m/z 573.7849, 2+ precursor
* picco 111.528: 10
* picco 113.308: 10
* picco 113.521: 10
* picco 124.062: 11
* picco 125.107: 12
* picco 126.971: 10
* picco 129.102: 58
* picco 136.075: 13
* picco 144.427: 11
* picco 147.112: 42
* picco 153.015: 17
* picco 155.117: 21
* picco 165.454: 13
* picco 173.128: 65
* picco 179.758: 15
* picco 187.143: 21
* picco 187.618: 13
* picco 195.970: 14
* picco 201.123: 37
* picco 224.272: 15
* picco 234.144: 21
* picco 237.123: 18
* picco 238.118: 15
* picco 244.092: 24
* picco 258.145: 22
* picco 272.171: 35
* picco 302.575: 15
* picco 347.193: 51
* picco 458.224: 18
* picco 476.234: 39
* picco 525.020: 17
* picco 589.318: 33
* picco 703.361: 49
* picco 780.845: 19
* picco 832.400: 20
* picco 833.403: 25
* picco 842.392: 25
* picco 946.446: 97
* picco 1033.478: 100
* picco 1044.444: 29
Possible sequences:
1) LSNENLEAEK | confident, 99%
Modified residues: none
Chemical formula: C47H79N13O20
Calculated mass: 1145.5564 Da
Error: -1.0 ppm
Share of listed intensity explained: 60%
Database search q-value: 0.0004
Protein match: Uncharacterized protein (Fjoh_3305, A5FEP7)
Measured neutral mass: 1145.555 Da
Order not fixed by the main ion series: A8-E9
Explained peaks: 129.102 is y1-H2O; 147.112 is y1; 173.128 is a2; 201.123 is b2; 244.092 is internal NE; 258.145 is y2-H2O; 347.193 is y3; 458.224 is y4-H2O; 476.234 is y4; 589.318 is y5; 703.361 is y6; 832.400 is y7; 946.446 is y8; 1033.478 is y9

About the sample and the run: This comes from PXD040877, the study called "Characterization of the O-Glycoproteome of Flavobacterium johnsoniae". This sample is of Flavobacterium johnsoniae UW101 origin. The sample: strain: UW101; extract: SDS-PAGE gel bands, trypsin digest. Digestion was done with trypsin. MS/MS acquired on Orbitrap Fusion Lumos.